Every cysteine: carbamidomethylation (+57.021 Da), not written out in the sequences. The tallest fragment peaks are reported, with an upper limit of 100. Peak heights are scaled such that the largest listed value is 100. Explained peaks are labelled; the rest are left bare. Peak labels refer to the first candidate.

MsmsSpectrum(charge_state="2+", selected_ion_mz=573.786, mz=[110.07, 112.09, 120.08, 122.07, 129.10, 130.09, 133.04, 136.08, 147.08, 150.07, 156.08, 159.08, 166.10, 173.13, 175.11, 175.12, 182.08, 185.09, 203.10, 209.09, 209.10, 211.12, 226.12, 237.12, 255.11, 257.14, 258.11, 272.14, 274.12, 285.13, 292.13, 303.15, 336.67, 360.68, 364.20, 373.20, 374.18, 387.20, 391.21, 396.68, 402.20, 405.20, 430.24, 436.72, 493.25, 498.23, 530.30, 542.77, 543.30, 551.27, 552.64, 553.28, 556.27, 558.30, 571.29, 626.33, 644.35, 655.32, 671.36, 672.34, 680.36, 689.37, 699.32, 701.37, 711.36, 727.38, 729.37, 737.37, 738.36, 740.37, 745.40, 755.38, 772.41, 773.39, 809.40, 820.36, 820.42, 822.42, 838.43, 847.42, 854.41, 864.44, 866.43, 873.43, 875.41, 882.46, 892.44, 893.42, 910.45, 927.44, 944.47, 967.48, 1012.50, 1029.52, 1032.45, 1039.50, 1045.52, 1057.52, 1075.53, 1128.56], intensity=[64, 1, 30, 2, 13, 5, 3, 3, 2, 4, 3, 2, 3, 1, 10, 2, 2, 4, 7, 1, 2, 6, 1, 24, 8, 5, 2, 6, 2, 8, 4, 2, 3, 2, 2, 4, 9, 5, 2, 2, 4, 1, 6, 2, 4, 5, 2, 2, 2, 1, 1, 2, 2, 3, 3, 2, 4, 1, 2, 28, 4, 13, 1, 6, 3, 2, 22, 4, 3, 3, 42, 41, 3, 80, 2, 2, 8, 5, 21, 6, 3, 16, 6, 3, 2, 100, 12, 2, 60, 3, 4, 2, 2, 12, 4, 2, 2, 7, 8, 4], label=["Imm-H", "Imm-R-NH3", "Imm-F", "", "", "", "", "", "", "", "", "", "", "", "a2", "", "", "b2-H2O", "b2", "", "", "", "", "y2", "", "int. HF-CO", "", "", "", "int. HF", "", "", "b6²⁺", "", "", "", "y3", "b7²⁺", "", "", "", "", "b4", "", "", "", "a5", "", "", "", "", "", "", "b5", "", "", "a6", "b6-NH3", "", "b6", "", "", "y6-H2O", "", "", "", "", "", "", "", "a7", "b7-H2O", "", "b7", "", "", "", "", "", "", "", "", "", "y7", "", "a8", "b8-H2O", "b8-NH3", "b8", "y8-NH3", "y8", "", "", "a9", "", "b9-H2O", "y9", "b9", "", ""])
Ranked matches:
1. TTARQNTHFA: very high
Mods: none; Monoisotopic mass: 1145.5578 Da; Intensity explained: 68%; Taxon: Caenorhabditis elegans

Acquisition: Biological source: Caenorhabditis elegans. Conditions of this sample: strain: syp-4::ha(ie29); gfp::cosa-1(meIs8); genotype: HA-tagged SYP-4, GFP-tagged COSA-1; material: meiotic nuclei from germline; time: young adult (48 hours after L1); medium: peptone-enriched nematode growth medium with E. coli OP50; treatment: bait: anti-HA antibody (SYP-4::HA); extract: anti-HA immunoprecipitation, in-gel digestion. The protease here was chymotrypsin.